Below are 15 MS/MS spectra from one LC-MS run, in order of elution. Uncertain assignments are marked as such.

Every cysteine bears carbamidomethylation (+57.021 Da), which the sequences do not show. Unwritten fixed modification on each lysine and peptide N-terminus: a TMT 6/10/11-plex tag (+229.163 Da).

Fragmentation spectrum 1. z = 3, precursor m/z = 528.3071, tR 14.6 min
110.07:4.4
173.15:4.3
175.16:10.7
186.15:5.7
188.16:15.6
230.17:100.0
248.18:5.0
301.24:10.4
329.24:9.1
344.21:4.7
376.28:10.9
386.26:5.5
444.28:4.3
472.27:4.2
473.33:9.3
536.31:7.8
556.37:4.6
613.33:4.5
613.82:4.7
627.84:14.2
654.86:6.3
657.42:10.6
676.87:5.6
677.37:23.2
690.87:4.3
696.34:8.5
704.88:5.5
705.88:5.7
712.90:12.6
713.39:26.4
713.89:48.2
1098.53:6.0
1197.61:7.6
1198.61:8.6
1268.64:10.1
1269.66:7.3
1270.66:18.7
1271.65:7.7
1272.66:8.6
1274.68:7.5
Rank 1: unidentified

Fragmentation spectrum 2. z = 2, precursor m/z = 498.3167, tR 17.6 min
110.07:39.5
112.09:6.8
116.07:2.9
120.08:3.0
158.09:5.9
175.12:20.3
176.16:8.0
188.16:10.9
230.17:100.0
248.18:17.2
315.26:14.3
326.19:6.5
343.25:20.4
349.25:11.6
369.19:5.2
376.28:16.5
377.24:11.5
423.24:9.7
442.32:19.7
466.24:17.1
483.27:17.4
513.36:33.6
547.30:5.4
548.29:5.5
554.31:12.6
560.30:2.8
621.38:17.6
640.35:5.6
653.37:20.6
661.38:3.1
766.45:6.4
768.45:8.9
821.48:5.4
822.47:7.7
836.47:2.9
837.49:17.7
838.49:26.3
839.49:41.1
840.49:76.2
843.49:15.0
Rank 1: IVAPPGGR [leaning]
Annotation:
110.07:39.5 ?
112.09:6.8 immonium R-NH3
116.07:2.9 ?
120.08:3.0 ?
158.09:5.9 y1-NH3
175.12:20.3 y1
176.16:8.0 ?
188.16:10.9 ?
230.17:100.0 tag ion
248.18:17.2 ?
315.26:14.3 a1
326.19:6.5 ?
343.25:20.4 b1
349.25:11.6 ?
369.19:5.2 y4-NH3
376.28:16.5 ?
377.24:11.5 ?
423.24:9.7 ?
442.32:19.7 b2
466.24:17.1 y5-NH3
483.27:17.4 y5
513.36:33.6 b3
547.30:5.4 ?
548.29:5.5 ?
554.31:12.6 y6
560.30:2.8 ?
621.38:17.6 ?
640.35:5.6 ?
653.37:20.6 y7
661.38:3.1 ?
766.45:6.4 ?
768.45:8.9 ?
821.48:5.4 ?
822.47:7.7 ?
836.47:2.9 ?
837.49:17.7 ?
838.49:26.3 ?
839.49:41.1 ?
840.49:76.2 ?
843.49:15.0 ?

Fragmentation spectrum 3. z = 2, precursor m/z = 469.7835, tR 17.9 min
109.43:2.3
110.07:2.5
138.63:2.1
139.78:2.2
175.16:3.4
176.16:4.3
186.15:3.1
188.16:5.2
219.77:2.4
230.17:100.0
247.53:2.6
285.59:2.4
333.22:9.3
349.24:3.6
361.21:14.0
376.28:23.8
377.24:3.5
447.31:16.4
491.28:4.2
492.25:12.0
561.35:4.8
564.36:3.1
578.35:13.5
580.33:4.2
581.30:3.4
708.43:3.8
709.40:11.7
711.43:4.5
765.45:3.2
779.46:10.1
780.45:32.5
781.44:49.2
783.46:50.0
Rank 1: none found

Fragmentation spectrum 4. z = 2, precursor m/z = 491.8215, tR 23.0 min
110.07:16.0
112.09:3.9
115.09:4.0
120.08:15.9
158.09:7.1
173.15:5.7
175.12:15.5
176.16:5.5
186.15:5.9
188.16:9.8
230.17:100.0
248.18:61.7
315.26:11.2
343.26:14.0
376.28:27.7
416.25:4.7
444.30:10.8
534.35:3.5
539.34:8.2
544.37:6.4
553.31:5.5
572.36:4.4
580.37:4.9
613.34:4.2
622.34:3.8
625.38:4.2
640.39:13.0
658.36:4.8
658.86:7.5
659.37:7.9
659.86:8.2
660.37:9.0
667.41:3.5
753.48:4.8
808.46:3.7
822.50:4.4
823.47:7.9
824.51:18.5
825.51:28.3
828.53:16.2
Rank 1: no reliable match

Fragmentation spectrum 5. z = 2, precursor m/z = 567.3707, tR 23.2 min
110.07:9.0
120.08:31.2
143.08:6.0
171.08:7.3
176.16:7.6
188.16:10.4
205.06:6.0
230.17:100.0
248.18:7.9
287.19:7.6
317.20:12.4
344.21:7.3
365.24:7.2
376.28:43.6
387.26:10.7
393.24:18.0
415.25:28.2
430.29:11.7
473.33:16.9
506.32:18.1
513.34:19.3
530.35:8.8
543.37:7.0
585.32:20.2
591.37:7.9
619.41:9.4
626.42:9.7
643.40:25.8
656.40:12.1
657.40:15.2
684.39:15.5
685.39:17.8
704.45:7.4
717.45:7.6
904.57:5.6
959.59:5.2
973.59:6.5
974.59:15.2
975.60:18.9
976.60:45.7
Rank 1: none found

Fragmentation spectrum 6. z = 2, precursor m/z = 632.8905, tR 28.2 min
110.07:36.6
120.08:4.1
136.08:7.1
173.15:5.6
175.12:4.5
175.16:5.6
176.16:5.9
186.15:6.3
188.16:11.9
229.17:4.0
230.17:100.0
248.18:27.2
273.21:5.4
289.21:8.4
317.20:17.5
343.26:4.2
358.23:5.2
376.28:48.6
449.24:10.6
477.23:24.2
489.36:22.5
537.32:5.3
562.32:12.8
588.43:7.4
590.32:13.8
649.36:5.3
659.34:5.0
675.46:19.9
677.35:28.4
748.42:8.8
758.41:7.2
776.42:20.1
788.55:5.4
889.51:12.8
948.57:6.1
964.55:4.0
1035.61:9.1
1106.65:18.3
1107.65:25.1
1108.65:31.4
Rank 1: SCISVLK [tentative]; SCISVIK [tentative]
Mass alone cannot separate the I and L versions.
Annotation, assuming the first:
110.07:36.6 ?
120.08:4.1 ?
136.08:7.1 ?
173.15:5.6 ?
175.12:4.5 ?
175.16:5.6 ?
176.16:5.9 ?
186.15:6.3 ?
188.16:11.9 ?
229.17:4.0 ?
230.17:100.0 tag ion
248.18:27.2 ?
273.21:5.4 ?
289.21:8.4 a1
317.20:17.5 b1
343.26:4.2 ?
358.23:5.2 ?
376.28:48.6 y1
449.24:10.6 a2
477.23:24.2 b2
489.36:22.5 y2
537.32:5.3 ?
562.32:12.8 a3
588.43:7.4 y3
590.32:13.8 b3
649.36:5.3 ?
659.34:5.0 b4-H2O
675.46:19.9 y4
677.35:28.4 b4
748.42:8.8 a5
758.41:7.2 b5-H2O
776.42:20.1 b5
788.55:5.4 y5
889.51:12.8 b6
948.57:6.1 y6
964.55:4.0 ?
1035.61:9.1 ?
1106.65:18.3 ?
1107.65:25.1 ?
1108.65:31.4 ?

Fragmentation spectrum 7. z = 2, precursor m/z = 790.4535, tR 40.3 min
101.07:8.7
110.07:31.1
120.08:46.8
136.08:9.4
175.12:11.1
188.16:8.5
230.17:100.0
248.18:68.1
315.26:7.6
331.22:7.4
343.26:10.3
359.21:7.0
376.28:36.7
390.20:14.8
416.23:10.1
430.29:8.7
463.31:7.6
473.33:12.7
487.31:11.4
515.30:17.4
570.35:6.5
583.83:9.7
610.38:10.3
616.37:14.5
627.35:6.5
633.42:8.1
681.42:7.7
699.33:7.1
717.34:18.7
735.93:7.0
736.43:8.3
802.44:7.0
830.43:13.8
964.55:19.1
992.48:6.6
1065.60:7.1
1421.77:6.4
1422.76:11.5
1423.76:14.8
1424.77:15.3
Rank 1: EGVTPWASFK [fairly confident]
Modifications: only the fixed ones
Elemental formula: C69[13C]8H116N14[15N]2O19
Precursor error: +7.1 ppm
Explained intensity: 44%
Backbone bonds with an ion: 7 of 9
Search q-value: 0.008
Source protein: A-kinase anchor protein 12 (AKAP12, Q02952)
Annotation:
101.07:8.7 ?
110.07:31.1 ?
120.08:46.8 immonium F
136.08:9.4 ?
175.12:11.1 ?
188.16:8.5 ?
230.17:100.0 tag ion
248.18:68.1 ?
315.26:7.6 ?
331.22:7.4 a1
343.26:10.3 ?
359.21:7.0 b1
376.28:36.7 y1
390.20:14.8 ?
416.23:10.1 b2
430.29:8.7 ?
463.31:7.6 ?
473.33:12.7 ?
487.31:11.4 a3
515.30:17.4 b3
570.35:6.5 ?
583.83:9.7 ?
610.38:10.3 y3
616.37:14.5 ?
627.35:6.5 ?
633.42:8.1 ?
681.42:7.7 y4
699.33:7.1 ?
717.34:18.7 ?
735.93:7.0 ?
736.43:8.3 ?
802.44:7.0 ?
830.43:13.8 ?
964.55:19.1 y6
992.48:6.6 ?
1065.60:7.1 y7
1421.77:6.4 ?
1422.76:11.5 ?
1423.76:14.8 ?
1424.77:15.3 ?

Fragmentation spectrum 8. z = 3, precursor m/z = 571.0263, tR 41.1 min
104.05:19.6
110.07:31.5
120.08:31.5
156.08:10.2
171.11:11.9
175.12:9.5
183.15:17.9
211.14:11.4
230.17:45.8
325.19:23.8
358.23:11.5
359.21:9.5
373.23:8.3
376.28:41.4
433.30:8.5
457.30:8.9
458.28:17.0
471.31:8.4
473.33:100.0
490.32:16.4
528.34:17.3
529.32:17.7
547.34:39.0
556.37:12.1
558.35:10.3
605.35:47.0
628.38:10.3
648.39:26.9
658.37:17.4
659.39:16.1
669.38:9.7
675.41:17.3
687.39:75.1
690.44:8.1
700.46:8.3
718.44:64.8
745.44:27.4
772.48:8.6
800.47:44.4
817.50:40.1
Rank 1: no peptide assigned

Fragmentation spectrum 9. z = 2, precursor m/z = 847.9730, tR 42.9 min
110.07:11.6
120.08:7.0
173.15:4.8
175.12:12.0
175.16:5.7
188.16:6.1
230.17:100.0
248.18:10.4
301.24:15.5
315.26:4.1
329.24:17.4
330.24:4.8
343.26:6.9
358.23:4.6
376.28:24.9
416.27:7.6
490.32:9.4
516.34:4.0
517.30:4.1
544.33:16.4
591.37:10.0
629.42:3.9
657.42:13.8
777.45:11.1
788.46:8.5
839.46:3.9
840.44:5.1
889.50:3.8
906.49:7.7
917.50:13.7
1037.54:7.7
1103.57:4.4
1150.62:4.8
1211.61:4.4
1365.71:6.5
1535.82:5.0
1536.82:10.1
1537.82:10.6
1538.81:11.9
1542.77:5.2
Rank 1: no confident match

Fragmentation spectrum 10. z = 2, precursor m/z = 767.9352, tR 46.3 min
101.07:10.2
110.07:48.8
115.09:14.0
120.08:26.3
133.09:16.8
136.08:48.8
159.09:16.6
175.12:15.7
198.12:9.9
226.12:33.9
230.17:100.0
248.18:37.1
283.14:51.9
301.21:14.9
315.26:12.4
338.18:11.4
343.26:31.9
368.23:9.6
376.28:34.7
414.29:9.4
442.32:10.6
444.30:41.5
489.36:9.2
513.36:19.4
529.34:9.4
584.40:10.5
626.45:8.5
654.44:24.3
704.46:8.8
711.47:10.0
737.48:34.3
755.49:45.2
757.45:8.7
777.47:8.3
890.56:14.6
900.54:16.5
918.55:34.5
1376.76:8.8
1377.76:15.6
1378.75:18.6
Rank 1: AIVQQWLEYR [tentative]
Annotation:
101.07:10.2 immonium Q
110.07:48.8 ?
115.09:14.0 ?
120.08:26.3 ?
133.09:16.8 ?
136.08:48.8 immonium Y
159.09:16.6 immonium W
175.12:15.7 y1
198.12:9.9 ?
226.12:33.9 ?
230.17:100.0 tag ion
248.18:37.1 ?
283.14:51.9 ?
301.21:14.9 b1
315.26:12.4 ?
338.18:11.4 y2
343.26:31.9 ?
368.23:9.6 ?
376.28:34.7 ?
414.29:9.4 b2
442.32:10.6 ?
444.30:41.5 ?
489.36:9.2 ?
513.36:19.4 b3
529.34:9.4 ?
584.40:10.5 ?
626.45:8.5 ?
654.44:24.3 ?
704.46:8.8 ?
711.47:10.0 ?
737.48:34.3 ?
755.49:45.2 ?
757.45:8.7 ?
777.47:8.3 ?
890.56:14.6 ?
900.54:16.5 ?
918.55:34.5 ?
1376.76:8.8 ?
1377.76:15.6 ?
1378.75:18.6 ?

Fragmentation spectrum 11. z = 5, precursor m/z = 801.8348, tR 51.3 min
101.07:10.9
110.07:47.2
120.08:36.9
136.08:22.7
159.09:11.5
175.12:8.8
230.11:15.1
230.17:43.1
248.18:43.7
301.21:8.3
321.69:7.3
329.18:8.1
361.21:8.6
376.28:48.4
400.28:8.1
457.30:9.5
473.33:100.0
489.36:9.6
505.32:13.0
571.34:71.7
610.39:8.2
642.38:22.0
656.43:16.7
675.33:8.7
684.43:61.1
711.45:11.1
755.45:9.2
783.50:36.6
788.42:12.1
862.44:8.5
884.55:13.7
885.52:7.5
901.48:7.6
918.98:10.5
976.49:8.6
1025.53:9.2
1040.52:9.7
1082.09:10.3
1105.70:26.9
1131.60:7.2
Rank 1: no peptide assigned

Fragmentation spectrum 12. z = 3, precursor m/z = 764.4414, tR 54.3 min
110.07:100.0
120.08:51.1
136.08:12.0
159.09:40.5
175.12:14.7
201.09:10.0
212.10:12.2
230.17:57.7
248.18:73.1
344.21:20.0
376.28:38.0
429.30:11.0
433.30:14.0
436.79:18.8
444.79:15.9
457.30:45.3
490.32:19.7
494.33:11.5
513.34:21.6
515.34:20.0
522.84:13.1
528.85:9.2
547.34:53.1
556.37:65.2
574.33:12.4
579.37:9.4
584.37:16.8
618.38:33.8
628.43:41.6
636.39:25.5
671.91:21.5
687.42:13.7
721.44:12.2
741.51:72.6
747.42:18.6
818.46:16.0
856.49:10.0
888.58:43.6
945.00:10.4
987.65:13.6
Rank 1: TLALLFVGATGAEAEAGGGK [confident]
Modifications: only the fixed ones
Elemental formula: C97[13C]8H173N23[15N]2O31
Precursor error: +3.7 ppm
Explained intensity: 44%
Backbone bonds with an ion: 12 of 19
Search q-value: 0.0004
Source protein: Myosin-1 (MYH1, P12882)
Annotation:
110.07:100.0 ?
120.08:51.1 immonium F
136.08:12.0 ?
159.09:40.5 ?
175.12:14.7 ?
201.09:10.0 ?
212.10:12.2 ?
230.17:57.7 tag ion
248.18:73.1 ?
344.21:20.0 ?
376.28:38.0 y1
429.30:11.0 ?
433.30:14.0 y2
436.79:18.8 ?
444.79:15.9 ?
457.30:45.3 ?
490.32:19.7 y3
494.33:11.5 ?
513.34:21.6 ?
515.34:20.0 b3
522.84:13.1 ?
528.85:9.2 ?
547.34:53.1 y4
556.37:65.2 ?
574.33:12.4 ?
579.37:9.4 ?
584.37:16.8 ?
618.38:33.8 y5
628.43:41.6 b4
636.39:25.5 ?
671.91:21.5 ?
687.42:13.7 ?
721.44:12.2 ?
741.51:72.6 b5
747.42:18.6 y6
818.46:16.0 y7
856.49:10.0 ?
888.58:43.6 b6
945.00:10.4 ?
987.65:13.6 b7

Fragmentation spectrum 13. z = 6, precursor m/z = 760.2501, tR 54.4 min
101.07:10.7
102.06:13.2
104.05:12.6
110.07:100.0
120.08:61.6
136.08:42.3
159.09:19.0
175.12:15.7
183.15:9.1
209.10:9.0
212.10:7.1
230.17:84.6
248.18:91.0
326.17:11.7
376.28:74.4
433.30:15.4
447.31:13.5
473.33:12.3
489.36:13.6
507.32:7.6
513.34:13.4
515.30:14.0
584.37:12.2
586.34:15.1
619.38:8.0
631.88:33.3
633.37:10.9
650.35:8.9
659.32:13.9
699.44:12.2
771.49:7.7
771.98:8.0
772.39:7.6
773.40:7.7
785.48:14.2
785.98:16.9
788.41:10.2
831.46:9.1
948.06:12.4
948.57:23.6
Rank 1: none found

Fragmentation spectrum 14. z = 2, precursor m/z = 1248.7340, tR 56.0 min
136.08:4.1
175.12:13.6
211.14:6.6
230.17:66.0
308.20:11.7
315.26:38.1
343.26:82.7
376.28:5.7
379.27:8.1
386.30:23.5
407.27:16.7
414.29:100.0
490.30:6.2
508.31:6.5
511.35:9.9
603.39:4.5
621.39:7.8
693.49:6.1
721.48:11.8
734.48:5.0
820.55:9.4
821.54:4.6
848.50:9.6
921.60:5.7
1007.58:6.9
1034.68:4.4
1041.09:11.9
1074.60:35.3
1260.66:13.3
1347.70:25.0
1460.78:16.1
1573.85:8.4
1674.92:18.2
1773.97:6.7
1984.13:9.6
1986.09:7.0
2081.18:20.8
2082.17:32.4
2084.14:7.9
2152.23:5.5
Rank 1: none found
Seems to contain ions of: LAPPLVTLLSGEPEVQYVALR/2 at m/z 1247.73, with y1 175.12, b2 414.29, b3 511.35, b5 721.48, b6 820.55, y7 848.50, b7 921.60, b8 1034.68, y9 1074.60, y11 1260.66, y12 1347.70, y13 1460.78, y14 1573.85, y15 1674.92, y16 1773.97

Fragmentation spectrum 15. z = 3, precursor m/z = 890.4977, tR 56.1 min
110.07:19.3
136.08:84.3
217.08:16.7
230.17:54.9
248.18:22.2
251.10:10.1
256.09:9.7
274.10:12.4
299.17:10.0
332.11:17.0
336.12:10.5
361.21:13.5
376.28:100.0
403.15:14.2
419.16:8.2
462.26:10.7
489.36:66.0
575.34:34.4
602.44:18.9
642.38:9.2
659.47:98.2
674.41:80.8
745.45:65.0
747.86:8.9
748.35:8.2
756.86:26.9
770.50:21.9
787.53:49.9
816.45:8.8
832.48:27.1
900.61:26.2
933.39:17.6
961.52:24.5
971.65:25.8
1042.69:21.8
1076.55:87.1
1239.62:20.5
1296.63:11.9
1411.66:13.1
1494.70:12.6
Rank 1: no confident match

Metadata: The sample was prepared from Homo sapiens. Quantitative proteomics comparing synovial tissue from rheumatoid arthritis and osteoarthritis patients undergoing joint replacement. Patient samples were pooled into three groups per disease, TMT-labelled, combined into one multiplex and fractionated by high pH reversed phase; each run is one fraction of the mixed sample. Recorded for this sample: run type: fraction series; material: synovial tissue; mixed groups: rheumatoid arthritis pools and osteoarthritis pools; extract: high pH reversed-phase peptide fraction. Proteolytic enzyme: trypsin. Run on Q Exactive, fragmented with HCD.